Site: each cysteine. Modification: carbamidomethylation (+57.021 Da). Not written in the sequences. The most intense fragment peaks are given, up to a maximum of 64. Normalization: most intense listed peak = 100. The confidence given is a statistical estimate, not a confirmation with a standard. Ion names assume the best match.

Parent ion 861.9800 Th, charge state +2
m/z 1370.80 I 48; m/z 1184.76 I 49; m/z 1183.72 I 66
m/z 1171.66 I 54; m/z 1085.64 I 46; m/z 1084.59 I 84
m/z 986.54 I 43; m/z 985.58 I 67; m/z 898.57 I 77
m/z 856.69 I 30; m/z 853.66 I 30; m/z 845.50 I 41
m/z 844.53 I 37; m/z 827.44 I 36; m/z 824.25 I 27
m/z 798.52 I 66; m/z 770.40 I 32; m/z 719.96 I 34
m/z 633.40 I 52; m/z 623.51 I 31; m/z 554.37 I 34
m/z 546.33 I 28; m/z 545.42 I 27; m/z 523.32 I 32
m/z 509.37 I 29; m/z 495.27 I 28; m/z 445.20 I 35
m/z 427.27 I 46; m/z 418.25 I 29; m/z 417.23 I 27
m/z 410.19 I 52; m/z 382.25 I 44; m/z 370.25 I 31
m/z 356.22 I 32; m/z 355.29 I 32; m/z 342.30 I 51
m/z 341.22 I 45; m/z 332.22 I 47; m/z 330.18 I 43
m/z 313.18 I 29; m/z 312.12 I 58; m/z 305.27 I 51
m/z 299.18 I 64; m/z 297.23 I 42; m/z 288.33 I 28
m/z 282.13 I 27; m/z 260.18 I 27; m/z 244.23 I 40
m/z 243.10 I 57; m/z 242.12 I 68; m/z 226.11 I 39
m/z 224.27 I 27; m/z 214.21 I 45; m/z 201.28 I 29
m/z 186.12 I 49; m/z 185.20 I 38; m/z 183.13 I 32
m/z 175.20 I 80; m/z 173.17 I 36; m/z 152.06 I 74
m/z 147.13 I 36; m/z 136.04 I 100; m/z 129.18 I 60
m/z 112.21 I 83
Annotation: 147.13 is y1+, 260.18 is y2+, 546.33 is y5+, 633.40 is y6+, 770.40 is y7+, 827.44 is y8+, 898.57 is y9+, 985.58 is y10+, 1084.59 is y11+, 1183.72 is y12+, 185.20 is b2+, 299.18 is b3+, 370.25 is b4+, 427.27 is b5+, 129.18 is y1-H2O+, 282.13 is b3-NH3+, 523.32 is b6-NH3+, 342.30 is a4+, 986.54 is y10+ iso1, 1085.64 is y11+ iso1, 1184.76 is y12+ iso1
Suggested sequence: LANAGIVVSAGHSNATLK
Est. probability: 99%
Modifications: none | Formula: C74H127N23O24 | Theoretical neutral mass: 1721.9424 Da | Precursor mass error: +1.7 ppm | Explained intensity: 35% | Bond coverage: 14 of 17 | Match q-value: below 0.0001 | Protein: N-acetylglucosamine-6-phosphate deacetylase (nagA, P0AF19) | Species: Escherichia coli | Neutral mass: 1721.945 Da | Stretches of unproven order: L1-A2, N14-T16

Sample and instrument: Taxon: Escherichia coli. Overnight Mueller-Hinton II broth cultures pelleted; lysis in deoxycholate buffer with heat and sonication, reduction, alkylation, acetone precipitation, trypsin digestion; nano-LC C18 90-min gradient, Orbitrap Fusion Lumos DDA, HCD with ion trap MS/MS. Conditions of this sample: material: cell pellet; medium: Mueller-Hinton II broth; time: overnight culture. Enzyme used for proteolysis: trypsin. Setup: Orbitrap Fusion Lumos, HCD. Fragments were measured at unit resolution, so match them within 0.5 m/z.